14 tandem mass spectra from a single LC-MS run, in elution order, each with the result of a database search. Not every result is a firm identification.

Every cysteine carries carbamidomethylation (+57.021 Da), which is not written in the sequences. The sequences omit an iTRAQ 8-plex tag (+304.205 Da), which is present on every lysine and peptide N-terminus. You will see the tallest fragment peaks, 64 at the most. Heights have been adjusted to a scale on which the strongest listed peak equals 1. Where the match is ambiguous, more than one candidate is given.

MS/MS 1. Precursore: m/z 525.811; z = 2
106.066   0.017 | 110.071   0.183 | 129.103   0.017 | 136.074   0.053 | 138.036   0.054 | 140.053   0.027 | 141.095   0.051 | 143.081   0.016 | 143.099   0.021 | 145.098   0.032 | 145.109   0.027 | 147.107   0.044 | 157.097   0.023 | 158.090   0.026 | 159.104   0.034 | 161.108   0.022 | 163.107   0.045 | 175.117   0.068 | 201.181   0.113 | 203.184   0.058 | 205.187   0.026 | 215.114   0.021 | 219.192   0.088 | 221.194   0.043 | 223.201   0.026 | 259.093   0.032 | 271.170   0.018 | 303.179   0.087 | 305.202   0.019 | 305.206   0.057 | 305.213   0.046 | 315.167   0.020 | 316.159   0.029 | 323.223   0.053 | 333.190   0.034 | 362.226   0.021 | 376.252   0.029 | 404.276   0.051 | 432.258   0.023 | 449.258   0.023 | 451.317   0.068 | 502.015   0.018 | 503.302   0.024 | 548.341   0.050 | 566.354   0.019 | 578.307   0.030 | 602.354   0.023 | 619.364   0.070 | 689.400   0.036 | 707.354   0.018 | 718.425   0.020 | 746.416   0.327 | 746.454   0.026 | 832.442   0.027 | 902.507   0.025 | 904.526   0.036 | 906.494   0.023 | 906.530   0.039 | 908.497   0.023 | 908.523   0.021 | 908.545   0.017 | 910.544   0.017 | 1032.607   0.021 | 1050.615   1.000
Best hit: GSVAVTGR
Conf.: high
Other possibilities: none
Modifications: only the fixed ones | Elemental formula: C37[13C]7H79N14[15N]O14 | Explained intensity: 13% | Protein: argininosuccinate synthase (Ahy_B04g071220, A0A444ZK96) | Residues: 433-440 | Stretches of unproven order: T6-G7
Annotation: 158.090 y1-17 | 175.117 y1 | 215.114 y2-17 | 305.213 whole tag | 316.159 y3-17 | 333.190 y3 | 432.258 y4 | 449.258 b2 | 503.302 y5 | 548.341 b3 | 602.354 y6 | 619.364 b4 | 689.400 y7

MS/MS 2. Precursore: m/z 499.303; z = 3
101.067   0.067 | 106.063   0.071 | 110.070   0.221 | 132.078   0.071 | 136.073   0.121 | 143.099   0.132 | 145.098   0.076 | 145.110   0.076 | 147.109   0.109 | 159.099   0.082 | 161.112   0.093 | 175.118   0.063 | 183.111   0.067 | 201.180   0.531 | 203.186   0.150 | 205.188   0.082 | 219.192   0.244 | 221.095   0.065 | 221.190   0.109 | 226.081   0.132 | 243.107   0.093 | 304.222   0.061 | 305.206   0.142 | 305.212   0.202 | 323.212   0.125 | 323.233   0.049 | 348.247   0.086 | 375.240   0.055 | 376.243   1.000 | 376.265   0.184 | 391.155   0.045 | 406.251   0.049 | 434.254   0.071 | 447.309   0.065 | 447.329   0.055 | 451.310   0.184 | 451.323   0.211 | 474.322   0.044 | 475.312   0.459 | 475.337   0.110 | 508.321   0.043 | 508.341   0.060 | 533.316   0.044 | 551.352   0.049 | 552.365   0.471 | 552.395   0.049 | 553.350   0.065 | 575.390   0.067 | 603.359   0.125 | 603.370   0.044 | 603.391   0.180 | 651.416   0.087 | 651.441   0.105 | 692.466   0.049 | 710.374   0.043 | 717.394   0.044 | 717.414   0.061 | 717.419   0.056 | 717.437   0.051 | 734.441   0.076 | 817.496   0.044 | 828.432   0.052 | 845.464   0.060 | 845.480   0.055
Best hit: AVQNQVTK
Conf.: very high
Other possibilities: none
Modifications: only the fixed ones | Elemental formula: C51[13C]14H114N18[15N]2O19 | Explained intensity: 35% | Protein: 60S ribosomal protein (Ahy_B09g095098, A0A444XCX8) | Residues: 116-123 | Stretches of unproven order: none
Annotation: 305.212 whole tag | 376.243 b1 | 447.329 a2 | 451.323 y1 | 475.312 b2 | 552.365 y2 | 575.390 a3 | 603.370 b3 | 651.441 y3 | 717.419 b4 | 845.480 b5

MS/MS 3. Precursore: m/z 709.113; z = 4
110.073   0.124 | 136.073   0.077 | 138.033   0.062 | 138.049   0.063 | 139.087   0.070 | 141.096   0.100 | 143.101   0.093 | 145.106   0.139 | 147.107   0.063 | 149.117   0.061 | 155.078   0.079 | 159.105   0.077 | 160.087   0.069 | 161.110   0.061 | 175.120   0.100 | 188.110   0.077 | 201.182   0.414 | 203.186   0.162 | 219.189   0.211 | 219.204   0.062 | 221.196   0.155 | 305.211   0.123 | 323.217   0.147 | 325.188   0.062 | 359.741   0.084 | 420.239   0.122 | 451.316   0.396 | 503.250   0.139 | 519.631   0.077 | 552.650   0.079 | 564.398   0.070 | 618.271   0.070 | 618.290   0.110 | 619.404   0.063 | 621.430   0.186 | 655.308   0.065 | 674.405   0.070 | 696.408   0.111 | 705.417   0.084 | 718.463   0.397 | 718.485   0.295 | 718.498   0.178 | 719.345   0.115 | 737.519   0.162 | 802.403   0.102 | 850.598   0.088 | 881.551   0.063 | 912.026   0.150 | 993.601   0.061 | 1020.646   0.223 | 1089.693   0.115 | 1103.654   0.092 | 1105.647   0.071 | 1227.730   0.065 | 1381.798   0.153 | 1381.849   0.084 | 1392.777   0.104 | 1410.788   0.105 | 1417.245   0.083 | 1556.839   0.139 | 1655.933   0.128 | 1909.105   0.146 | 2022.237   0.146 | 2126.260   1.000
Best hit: DHNKPVQEVIAEM[+15.9949]TNGGVDR
Conf.: high
Other possibilities: none
Modifications: oxidation on M13 | Elemental formula: C105[13C]14H197N35[15N]2O40S | Explained intensity: 18% | Stretches of unproven order: H2-K4, P5-E8, I10-N15, G16-D19
Annotation: 110.073 immonium H | 175.120 y1 | 305.211 whole tag | 420.239 b1 | 503.250 y5 | 519.631 b8^3 | 552.650 b9^3 | 705.417 b7-18^2 | 912.026 b11-17^2 | 1103.654 b4 | 1410.788 b7-17 | 1417.245 parent^2 | 1556.839 b8 | 1655.933 b9

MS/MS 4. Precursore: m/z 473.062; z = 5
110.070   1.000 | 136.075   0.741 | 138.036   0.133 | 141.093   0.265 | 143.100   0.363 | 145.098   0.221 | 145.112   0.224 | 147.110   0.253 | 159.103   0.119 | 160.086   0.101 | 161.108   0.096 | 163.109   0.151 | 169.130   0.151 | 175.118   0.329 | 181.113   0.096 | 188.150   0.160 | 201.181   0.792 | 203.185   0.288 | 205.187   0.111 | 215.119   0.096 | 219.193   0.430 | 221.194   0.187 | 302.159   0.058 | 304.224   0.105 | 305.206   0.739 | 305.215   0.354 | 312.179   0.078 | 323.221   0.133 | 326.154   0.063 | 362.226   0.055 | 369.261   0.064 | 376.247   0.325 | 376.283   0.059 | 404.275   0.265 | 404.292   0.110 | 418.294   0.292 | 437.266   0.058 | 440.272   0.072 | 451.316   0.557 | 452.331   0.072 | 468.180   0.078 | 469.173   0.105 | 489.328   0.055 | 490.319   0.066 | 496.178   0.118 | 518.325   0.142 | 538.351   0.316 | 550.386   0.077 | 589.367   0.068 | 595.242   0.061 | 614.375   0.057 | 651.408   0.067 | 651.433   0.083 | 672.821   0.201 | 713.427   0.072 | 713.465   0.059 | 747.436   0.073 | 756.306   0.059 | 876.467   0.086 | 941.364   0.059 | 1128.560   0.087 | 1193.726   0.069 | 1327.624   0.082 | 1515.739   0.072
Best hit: VNAGTEHDTDLGPVISK
Conf.: very high
Other possibilities: none
Modifications: only the fixed ones | Elemental formula: C88[13C]14H169N27[15N]2O34 | Explained intensity: 29% | Stretches of unproven order: G4-T5, H7-D8, T9-D10, L11-V14
Annotation: 110.070 immonium H | 305.215 whole tag | 376.283 a1 | 404.275 b1 | 451.316 y1 | 490.319 a2 | 518.325 b2 | 538.351 y2 | 589.367 b3 | 651.433 y3 | 672.821 b10^2 | 747.436 b5 | 876.467 b6 | 1128.560 b8 | 1327.624 b10-17

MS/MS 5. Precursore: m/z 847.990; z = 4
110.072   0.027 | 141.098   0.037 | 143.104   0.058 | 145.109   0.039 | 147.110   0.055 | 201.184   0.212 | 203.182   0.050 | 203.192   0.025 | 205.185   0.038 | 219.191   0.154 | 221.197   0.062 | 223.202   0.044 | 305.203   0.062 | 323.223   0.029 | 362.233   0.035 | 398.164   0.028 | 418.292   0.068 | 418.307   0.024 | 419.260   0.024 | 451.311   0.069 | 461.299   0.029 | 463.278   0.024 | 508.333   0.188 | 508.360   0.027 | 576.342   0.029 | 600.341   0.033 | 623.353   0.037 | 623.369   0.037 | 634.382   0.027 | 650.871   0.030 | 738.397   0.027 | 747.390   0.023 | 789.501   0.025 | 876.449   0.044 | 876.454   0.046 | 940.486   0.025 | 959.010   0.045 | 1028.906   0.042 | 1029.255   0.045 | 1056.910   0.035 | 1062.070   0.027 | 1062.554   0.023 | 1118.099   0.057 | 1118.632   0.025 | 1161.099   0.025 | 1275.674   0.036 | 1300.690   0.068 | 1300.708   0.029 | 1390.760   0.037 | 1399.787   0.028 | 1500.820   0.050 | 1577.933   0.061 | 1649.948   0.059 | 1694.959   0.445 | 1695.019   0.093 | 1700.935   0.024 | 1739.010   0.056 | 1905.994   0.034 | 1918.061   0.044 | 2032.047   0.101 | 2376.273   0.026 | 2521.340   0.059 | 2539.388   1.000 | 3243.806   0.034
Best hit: GTHFEIEVKPDDTVTEVKK
Conf.: high
Other possibilities: none
Modifications: only the fixed ones | Elemental formula: C124[13C]28H250N36[15N]4O45 | Explained intensity: 7% | Stretches of unproven order: F4-E5, I6-K9, P10-K18
Annotation: 110.072 immonium H | 362.233 b1 | 451.311 y1 | 463.278 b2 | 600.341 b3 | 876.454 b5 | 1649.948 b9

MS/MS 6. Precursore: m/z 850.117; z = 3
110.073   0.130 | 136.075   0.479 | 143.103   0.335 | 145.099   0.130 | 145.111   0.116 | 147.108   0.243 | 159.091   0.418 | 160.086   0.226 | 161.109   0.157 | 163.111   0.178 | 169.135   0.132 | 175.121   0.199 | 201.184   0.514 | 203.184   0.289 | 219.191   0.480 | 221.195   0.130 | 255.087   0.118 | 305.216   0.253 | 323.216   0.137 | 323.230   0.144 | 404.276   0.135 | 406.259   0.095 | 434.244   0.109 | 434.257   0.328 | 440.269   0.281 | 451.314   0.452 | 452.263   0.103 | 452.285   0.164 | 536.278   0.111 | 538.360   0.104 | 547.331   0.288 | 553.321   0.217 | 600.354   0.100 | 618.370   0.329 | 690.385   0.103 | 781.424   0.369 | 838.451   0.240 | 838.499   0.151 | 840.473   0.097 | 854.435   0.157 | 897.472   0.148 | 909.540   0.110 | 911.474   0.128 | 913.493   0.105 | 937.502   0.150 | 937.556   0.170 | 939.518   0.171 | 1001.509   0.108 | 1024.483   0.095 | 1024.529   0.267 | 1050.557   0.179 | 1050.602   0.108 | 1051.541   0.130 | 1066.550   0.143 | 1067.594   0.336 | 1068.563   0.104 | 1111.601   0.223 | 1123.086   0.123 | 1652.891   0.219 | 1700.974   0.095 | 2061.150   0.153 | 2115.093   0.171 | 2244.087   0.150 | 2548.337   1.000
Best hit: ELAYDQWASIPVSGMRPPAR
Conf.: high
Other possibilities: none
Modifications: only the fixed ones | Elemental formula: C107[13C]7H178N31[15N]O32S | Explained intensity: 38% | Protein: Acyl-CoA-binding domain-containing protein (Ahy_B09g098559, A0A444XRI9) | Residues: 9-28 | Stretches of unproven order: Y4-D5, W7-I10, P11-R16, P17-A19
Annotation: 136.075 immonium Y | 159.091 immonium W | 175.121 y1 | 305.216 whole tag | 406.259 a1 | 434.257 b1 | 440.269 y4 | 547.331 b2 | 618.370 b3 | 854.435 y8-17 | 1001.509 y18^2 | 1024.529 b6 | 1050.557 y10-17 | 1067.594 y10 | 1652.891 y15 | 2115.093 y19 | 2548.337 parent

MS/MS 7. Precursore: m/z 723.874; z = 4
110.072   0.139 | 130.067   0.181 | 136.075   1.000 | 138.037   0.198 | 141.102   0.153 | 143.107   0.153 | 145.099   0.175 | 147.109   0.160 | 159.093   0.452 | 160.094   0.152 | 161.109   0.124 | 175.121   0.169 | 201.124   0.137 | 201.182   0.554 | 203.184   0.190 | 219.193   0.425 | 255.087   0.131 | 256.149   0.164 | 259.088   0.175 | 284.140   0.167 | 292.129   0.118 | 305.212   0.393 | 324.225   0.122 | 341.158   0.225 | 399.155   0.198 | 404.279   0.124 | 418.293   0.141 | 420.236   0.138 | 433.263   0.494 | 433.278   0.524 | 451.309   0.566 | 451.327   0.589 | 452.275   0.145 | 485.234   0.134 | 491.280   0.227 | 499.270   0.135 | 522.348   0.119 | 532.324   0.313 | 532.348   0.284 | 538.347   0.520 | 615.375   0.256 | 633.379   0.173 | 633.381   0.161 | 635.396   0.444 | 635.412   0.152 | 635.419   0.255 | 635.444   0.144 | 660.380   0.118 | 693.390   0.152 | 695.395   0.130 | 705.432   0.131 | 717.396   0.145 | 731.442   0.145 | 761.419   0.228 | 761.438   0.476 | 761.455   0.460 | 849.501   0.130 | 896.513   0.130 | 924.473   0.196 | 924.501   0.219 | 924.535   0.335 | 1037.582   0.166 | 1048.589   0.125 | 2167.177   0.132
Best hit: QVTQYISNDPWGWYQSPSK
Conf.: very high
Other possibilities: none
Modifications: only the fixed ones | Elemental formula: C119[13C]14H194N32[15N]2O38 | Explained intensity: 35% | Stretches of unproven order: V2-T3, S7-S16
Annotation: 136.075 immonium Y | 159.093 immonium W | 305.212 whole tag | 341.158 int. PWG | 433.263 b1 | 451.309 y1 | 538.347 y2 | 615.375 b3-18 | 633.381 b3 | 635.396 y3 | 761.438 b4 | 924.501 b5 | 1037.582 b6

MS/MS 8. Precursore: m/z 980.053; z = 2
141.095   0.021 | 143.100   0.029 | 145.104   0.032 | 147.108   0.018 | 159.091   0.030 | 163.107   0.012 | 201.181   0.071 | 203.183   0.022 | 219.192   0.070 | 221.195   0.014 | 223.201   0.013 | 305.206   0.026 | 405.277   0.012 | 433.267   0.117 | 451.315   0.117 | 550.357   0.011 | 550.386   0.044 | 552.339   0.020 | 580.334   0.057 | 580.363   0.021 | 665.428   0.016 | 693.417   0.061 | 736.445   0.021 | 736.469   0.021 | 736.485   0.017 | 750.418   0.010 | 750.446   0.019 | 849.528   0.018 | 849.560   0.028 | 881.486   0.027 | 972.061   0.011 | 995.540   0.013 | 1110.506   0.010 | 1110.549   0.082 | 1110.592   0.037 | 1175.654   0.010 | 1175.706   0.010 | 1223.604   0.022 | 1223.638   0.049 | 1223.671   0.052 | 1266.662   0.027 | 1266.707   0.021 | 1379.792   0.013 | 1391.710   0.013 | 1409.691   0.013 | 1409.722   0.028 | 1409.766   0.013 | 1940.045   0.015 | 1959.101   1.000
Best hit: QFLGMNDLWVK
Conf.: very high
Other possibilities: none
Modifications: only the fixed ones | Elemental formula: C77[13C]14H143N21[15N]2O22S | Explained intensity: 74% | Protein: threonine synthase (Ahy_B08g094345, A0A444Y8N8) | Residues: 174-184 | Stretches of unproven order: none
Annotation: 159.091 immonium W | 405.277 a1 | 433.267 b1 | 451.315 y1 | 550.386 y2 | 552.339 a2 | 580.334 b2 | 665.428 a3 | 693.417 b3 | 736.469 y3 | 750.446 b4 | 849.560 y4 | 881.486 b5 | 995.540 b6 | 1110.549 b7 | 1223.638 b8 | 1266.662 y8 | 1379.792 y9 | 1391.710 b9-18 | 1409.722 b9 | 1959.101 parent

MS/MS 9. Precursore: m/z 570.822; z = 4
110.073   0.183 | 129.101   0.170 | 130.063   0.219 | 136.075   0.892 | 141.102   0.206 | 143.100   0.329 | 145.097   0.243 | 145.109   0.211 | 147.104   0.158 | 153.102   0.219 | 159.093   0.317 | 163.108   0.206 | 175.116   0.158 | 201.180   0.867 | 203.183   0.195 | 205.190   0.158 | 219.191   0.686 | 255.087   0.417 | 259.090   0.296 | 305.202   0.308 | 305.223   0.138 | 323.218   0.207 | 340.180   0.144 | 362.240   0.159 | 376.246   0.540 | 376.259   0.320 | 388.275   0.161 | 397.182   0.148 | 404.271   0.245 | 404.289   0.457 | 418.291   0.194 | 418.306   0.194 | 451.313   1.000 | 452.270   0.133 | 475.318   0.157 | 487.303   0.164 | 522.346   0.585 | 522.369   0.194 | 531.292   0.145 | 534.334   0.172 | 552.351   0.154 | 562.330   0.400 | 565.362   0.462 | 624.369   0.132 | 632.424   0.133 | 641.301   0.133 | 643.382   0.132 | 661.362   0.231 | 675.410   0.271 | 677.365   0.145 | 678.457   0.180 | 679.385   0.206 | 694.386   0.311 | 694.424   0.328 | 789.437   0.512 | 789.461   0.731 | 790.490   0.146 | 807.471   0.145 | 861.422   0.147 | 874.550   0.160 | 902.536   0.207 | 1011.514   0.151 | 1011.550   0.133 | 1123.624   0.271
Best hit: VTSSFQGIIDSYGVAK
Conf.: high
Other possibilities: none
Modifications: only the fixed ones | Elemental formula: C89[13C]14H166N24[15N]2O31 | Explained intensity: 21% | Protein: V-type proton ATPase subunit a (Ahy_B03g068060, A0A445A8H3) | Residues: 393-408 | Stretches of unproven order: T2-S4, F5-G7, I8-Y12, G13-V14
Annotation: 136.075 immonium Y | 404.271 b1 | 451.313 y1 | 487.303 b2-18 | 522.346 y2 | 661.362 b4-18 | 678.457 y4 | 679.385 b4 | 1011.550 b7

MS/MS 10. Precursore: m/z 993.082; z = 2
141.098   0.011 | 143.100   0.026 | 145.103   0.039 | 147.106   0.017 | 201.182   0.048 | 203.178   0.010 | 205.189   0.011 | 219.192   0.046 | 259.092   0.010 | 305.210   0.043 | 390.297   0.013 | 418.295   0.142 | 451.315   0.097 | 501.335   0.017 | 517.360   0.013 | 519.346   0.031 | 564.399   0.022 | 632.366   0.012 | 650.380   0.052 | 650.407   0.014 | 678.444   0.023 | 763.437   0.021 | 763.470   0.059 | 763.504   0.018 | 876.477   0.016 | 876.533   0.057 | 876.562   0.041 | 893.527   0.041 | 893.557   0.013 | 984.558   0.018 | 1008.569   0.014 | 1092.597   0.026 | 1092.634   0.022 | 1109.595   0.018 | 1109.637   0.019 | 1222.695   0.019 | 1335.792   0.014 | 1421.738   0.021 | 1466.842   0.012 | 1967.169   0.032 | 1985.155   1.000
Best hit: LTMLLTDSQNIK
Conf.: very high
Other possibilities: none
Modifications: only the fixed ones | Elemental formula: C73[13C]14H153N21[15N]2O26S | Explained intensity: 81% | Stretches of unproven order: S8-Q9
Annotation: 305.210 whole tag | 390.297 a1 | 418.295 b1 | 451.315 y1 | 501.335 b2-18 | 519.346 b2 | 564.399 y2 | 632.366 b3-18 | 650.380 b3 | 678.444 y3 | 763.470 b4 | 876.562 b5 | 893.527 y5 | 984.558 parent-17^2 | 1008.569 y6 | 1092.597 y7-17 | 1092.634 b7 | 1109.595 y7 | 1222.695 y8 | 1335.792 y9 | 1421.738 b10 | 1466.842 y10 | 1985.155 parent

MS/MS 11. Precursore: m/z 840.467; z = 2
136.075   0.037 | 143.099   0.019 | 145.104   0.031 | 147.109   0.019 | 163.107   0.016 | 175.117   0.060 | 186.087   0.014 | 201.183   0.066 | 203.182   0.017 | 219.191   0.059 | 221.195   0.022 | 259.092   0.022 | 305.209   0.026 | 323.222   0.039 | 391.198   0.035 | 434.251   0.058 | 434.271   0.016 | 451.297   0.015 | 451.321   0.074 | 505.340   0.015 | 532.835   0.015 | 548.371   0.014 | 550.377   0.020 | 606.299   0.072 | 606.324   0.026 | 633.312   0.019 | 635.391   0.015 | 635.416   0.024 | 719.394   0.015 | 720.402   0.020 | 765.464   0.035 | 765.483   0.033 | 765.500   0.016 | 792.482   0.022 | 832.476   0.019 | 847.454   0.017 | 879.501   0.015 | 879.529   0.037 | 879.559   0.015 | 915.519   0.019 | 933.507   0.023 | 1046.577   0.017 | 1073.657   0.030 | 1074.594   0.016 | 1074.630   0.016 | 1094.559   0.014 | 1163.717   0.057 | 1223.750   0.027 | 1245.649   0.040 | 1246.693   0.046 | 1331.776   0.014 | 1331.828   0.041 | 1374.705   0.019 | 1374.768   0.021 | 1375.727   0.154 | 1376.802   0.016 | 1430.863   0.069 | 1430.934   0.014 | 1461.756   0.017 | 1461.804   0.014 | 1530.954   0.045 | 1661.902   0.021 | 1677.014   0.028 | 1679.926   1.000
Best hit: EGDILTLLESER at M+1
Conf.: moderate
Other possibilities: none
Annotation: 175.117 y1 | 305.209 whole tag | 391.198 y3 | 434.251 b1 | 606.299 b3 | 633.312 y5 | 719.394 b4 | 720.402 b4 M+1 | 832.476 b5 | 847.454 y7 | 915.519 b6-18 | 933.507 b6 | 1046.577 b7 | 1245.649 y11 | 1375.727 b10

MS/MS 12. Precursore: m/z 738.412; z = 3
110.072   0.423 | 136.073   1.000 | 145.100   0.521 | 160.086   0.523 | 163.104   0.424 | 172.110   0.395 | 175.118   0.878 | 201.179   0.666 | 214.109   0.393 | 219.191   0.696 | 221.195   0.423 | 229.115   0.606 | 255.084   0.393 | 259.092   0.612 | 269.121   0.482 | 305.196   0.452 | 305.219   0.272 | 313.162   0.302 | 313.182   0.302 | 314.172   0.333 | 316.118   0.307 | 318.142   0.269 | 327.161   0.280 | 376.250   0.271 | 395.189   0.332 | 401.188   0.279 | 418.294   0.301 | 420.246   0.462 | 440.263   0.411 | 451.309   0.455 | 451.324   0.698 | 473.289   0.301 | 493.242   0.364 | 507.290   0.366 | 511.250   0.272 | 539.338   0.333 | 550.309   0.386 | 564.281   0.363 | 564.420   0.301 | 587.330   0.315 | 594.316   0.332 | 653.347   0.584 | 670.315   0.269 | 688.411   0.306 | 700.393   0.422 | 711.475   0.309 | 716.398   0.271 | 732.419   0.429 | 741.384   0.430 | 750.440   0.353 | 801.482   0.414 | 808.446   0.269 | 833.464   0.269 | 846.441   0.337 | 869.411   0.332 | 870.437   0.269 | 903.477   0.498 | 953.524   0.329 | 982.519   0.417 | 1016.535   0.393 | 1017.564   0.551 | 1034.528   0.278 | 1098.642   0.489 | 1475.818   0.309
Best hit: DIHLSFVGHSMGNLIIR
Conf.: high
Other possibilities: none
Modifications: only the fixed ones | Elemental formula: C92[13C]7H161N28[15N]O26S | Explained intensity: 14% | Stretches of unproven order: I2-F6, V7-G8, H9-I16
Annotation: 110.072 immonium H | 175.118 y1 | 420.246 b1 | 587.330 b8^2 | 732.419 parent-18^3 | 1017.564 b6 | 1098.642 b7-18

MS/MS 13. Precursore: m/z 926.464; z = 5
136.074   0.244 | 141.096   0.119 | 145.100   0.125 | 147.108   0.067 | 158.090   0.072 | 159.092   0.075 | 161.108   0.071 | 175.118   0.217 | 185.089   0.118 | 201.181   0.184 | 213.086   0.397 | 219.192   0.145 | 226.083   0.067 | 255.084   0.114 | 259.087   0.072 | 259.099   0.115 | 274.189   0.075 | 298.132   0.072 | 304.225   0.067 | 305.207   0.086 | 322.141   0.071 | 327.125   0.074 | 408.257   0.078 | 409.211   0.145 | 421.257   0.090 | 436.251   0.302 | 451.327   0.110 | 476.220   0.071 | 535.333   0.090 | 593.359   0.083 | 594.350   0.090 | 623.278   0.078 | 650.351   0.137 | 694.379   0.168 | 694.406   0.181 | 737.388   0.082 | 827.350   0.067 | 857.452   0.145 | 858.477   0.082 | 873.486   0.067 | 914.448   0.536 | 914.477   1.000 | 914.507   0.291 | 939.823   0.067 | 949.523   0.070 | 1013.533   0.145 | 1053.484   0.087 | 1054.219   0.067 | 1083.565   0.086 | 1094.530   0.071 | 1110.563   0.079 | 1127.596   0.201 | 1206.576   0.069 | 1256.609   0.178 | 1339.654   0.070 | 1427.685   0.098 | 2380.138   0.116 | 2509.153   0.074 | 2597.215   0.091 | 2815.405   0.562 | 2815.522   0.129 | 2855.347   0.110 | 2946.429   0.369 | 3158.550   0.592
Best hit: MVDSIVTLLSRPEQDRAEEEPDMPDITENVGYTATFVR
Conf.: high
Other possibilities: none
Modifications: only the fixed ones | Elemental formula: C192[13C]7H319N52[15N]O69S2 | Explained intensity: 55% | Stretches of unproven order: V2-D3, I5-V6, T7-E13, Q14-D22, P24-D25, I26-T27, T33-T35
Annotation: 136.074 immonium Y | 158.090 y1-17 | 175.118 y1 | 213.086 int. PD | 274.189 y2 | 322.141 int. GYT | 408.257 a1 | 421.257 y3 | 436.251 b1 | 650.351 b3 | 694.379 y6 | 737.388 b4 | 857.452 y7 | 873.486 b13^2 | 914.477 y8 | 949.523 b6 | 1013.533 y9 | 1110.563 y10-17 | 1127.596 y10 | 1256.609 y11 | 1339.654 y12-18 | 2815.405 b22 | 2946.429 b23 | 3158.550 b25

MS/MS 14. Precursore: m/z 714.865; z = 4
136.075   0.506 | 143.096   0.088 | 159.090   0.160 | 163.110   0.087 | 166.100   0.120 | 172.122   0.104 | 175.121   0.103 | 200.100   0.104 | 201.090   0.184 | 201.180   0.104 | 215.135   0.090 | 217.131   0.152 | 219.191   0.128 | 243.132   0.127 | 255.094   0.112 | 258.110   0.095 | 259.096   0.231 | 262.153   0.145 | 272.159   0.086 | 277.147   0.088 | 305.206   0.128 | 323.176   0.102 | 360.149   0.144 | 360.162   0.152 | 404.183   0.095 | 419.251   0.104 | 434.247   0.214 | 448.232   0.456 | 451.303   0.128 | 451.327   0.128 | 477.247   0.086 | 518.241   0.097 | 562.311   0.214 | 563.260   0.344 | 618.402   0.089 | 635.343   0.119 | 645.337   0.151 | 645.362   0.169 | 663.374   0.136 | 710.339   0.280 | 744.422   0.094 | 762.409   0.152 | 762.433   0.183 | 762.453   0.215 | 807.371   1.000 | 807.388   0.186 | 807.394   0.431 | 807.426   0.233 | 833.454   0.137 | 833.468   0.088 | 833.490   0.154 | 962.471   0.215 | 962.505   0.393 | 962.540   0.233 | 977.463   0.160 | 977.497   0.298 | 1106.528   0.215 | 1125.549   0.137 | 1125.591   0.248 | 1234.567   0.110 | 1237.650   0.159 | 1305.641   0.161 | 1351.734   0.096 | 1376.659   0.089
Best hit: EQTVAEYLLEAAQEGLPFDWSR
Conf.: very high
Other possibilities: none
Modifications: only the fixed ones | Elemental formula: C122[13C]7H194N31[15N]O41 | Explained intensity: 51% | Stretches of unproven order: G15-L16
Annotation: 136.075 immonium Y | 159.090 immonium W | 175.121 y1 | 258.110 int. QE | 262.153 y2 | 272.159 int. TVA | 434.247 b1 | 448.232 y3 | 562.311 b2 | 563.260 y4 | 645.362 b3-18 | 663.374 b3 | 710.339 y5 | 744.422 b4-18 | 762.433 b4 | 807.371 y6 | 833.468 b5 | 962.505 b6 | 977.497 y8 | 1106.528 y9 | 1125.591 b7 | 1234.567 y10 | 1305.641 y11 | 1351.734 b9 | 1376.659 y12

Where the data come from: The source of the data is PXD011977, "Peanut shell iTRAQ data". Sample origin: Arachis hypogaea. Proteomic identification and quantitation of peanut shells under different treatment conditions. Samples were iTRAQ-labelled, pooled into two multiplexed sets, and each set was separated into high-pH reversed-phase fractions analysed by LC-MS/MS. Sample conditions: run type: fraction series; material: shell; extract: high-pH reversed-phase peptide fraction; itraq channels: mixed treatment conditions. Enzyme: trypsin. Which instrument? TripleTOF 5600.